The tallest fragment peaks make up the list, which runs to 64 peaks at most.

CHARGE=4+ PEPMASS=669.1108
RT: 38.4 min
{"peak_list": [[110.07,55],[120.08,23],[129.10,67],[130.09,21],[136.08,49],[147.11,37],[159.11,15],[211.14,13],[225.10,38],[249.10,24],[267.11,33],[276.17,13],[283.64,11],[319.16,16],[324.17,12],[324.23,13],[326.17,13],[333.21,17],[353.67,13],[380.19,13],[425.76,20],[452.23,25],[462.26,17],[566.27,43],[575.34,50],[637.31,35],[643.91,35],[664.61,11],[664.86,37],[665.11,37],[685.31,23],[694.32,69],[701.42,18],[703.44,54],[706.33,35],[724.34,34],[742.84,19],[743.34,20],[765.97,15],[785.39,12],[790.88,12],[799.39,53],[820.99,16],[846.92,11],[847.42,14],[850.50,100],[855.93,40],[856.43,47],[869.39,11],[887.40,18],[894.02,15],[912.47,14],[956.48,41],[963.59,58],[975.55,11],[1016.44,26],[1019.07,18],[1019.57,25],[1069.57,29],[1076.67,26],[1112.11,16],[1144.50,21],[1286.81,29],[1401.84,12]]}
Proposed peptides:
#1 HSVQNASYEQKDPLLIFKLESVK [99%]
Molecular formula: C121H193N31O37 | Theoretical neutral mass: 2672.4174 Da | Mass error: -1.2 ppm | Intensity explained: 88% | Cleavages seen: 20 of 22 | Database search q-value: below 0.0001 | Protein's organism: Prevotella intermedia | Stretches of unproven order: H1-S2, S21-V22
Fragment annotation:
110.07 imm H
120.08 imm F
129.10 y1-H2O
130.09 y1-NH3
136.08 imm Y
147.11 y1
211.14 int. PL
225.10 b2
276.17 int. FK
283.64 b5^2
319.16 b6^2
324.17 b3
324.23 int. PLL
326.17 int. DPL
333.21 y3
353.67 b7-H2O^2
425.76 y7^2
452.23 b4
462.26 y4
566.27 b5
575.34 y5
637.31 b6
643.91 y11^2
664.61 precursor-H2O^4
664.86 precursor-NH3^4
665.11 precursor-NH3^4+i
685.31 b12-H2O^2
694.32 b12^2
701.42 y12^2
703.44 y6
706.33 b7-H2O
724.34 b7
742.84 b13^2
743.34 b13^2+i
799.39 b14^2
820.99 y14-NH3^2
846.92 b15-H2O^2
847.42 b15-H2O^2+i
850.50 y7
855.93 b15^2
856.43 b15^2+i
869.39 b8-H2O
887.40 b8
894.02 y15^2
912.47 b16^2
963.59 y8
975.55 y16^2
1016.44 b9
1019.07 y17^2
1019.57 y17^2+i
1076.67 y9
1144.50 b10
1286.81 y11
1401.84 y12

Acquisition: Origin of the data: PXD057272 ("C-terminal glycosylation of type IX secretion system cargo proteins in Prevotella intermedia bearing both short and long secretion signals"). Origin (species): Prevotella intermedia ATCC 25611 = DSM 20706. Conditions of this sample: strain: ATCC 25611; medium: brain-heart infusion and tryptic soy broth with hemin, vitamin K and cysteine; time: 24 h growth. Peptides were generated by digestion with trypsin. Measurements were performed with Orbitrap Fusion Lumos as the instrument.